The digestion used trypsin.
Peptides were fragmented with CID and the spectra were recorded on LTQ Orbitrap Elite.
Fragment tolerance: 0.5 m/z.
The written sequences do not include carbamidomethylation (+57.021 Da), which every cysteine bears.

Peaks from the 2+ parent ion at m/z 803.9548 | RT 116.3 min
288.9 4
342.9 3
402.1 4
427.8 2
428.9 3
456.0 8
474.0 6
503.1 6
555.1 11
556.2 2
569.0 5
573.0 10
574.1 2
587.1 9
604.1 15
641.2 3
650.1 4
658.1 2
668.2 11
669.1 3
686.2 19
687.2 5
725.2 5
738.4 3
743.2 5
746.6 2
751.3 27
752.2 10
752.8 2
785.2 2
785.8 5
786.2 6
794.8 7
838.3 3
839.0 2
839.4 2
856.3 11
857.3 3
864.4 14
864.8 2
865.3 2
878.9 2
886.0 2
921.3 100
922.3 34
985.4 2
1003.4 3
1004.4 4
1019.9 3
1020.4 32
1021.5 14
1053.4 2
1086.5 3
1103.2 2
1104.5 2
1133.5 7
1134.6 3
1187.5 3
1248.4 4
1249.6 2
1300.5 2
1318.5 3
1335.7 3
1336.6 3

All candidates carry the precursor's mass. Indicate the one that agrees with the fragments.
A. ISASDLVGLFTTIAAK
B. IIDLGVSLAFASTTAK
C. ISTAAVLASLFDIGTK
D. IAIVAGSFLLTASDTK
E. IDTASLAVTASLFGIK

Option A. Counting the matched b and y ions gives 20 for A, 2 for B, 0 for C, 2 for D and 1 for E.

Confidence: 0.99
Peak identities: y3 at 288.9; y4 at 402.1; b5-H2O at 456.0; b5 at 474.0; y5 at 503.1; b6-H2O at 569.0; b6 at 587.1; y6 at 604.1; a7 at 658.1; b7-H2O at 668.2; b7-H2O iso1 at 669.1; b7 at 686.2; b7 iso1 at 687.2; b8-H2O at 725.2; b8 at 743.2; y7 at 751.3; y7 iso1 at 752.2; precursor-H2O^2 at 794.8; b9-H2O at 838.3; b9 at 856.3; b9 iso1 at 857.3; y8 at 864.4; y9 at 921.3; y9 iso1 at 922.3; b10-H2O at 985.4; y10 at 1020.4; y10 iso1 at 1021.5; b11-H2O at 1086.5; b11 at 1104.5; y11 at 1133.5; y11 iso1 at 1134.6; b12-H2O at 1187.5; b13-H2O at 1300.5; y13 at 1335.7; y13 iso1 at 1336.6